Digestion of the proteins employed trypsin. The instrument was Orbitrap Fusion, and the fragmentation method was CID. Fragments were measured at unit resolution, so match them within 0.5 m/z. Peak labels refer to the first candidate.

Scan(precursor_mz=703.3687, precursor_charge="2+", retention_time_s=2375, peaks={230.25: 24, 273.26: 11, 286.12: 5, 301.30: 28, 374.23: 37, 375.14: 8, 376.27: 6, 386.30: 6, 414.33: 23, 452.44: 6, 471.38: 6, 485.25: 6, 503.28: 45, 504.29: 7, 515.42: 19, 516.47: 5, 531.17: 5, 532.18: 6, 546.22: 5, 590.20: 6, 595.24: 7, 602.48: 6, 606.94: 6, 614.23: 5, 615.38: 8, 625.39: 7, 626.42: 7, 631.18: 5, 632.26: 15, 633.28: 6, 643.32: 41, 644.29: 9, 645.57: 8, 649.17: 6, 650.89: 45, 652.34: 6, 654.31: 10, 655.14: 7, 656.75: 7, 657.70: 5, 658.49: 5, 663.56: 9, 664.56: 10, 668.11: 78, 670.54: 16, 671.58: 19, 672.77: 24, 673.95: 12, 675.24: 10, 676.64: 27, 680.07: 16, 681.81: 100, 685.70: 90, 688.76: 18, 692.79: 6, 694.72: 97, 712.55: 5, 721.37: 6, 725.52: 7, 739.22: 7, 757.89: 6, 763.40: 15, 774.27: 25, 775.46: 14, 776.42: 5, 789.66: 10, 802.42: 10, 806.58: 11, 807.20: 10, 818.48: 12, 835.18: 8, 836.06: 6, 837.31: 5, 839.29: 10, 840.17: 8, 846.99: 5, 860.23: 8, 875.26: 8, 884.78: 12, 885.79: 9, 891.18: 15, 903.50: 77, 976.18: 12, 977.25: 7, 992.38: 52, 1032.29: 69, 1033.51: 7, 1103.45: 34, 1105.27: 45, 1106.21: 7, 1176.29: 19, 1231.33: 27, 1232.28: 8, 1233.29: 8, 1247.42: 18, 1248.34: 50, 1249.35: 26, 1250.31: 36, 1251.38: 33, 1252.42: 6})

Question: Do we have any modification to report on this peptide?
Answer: Yes, this peptide carries a TMT 6/10/11-plex tag on the N-terminus.

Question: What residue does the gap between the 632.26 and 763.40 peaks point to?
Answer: Subtraction gives 131.14, which matches the residue mass of methionine (M) (131.04).

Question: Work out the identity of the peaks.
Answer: y3 +AQR 374.23, y4 +E 503.28, y5 +E 632.26, y6 +M 763.40, y7 +Q 891.18, y8 +T 992.38, y9 +L 1105.27, b1 +(tmt)-A 301.30, b2 +L 414.33, b3 +T 515.42, b4 +Q 643.32, b5 +M 774.27, b6 +E 903.50, b7 +E 1032.29, b8 +A 1103.45, y2-NH3 286.12, y4-H2O 485.25, y5-H2O 614.23, b4-H2O 625.39, b4-NH3 626.42, a1 273.26, a2 386.30, a4 615.38, precursor-H2O 2+ 694.72, y3 isotope 375.14, y4 isotope 504.29, b3 isotope 516.47, y5 isotope 633.28, b4 isotope 644.29, b5 isotope 775.46, y9 isotope 1106.21

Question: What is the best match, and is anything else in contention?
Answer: (tmt)-ALTQMEEAQR
Probability: 0.99
Other candidates: none in contention

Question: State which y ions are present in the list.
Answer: y3, y4, y5, y6, y7, y8 and y9.

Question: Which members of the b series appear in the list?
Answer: b1, b2, b3, b4, b5, b6, b7 and b8.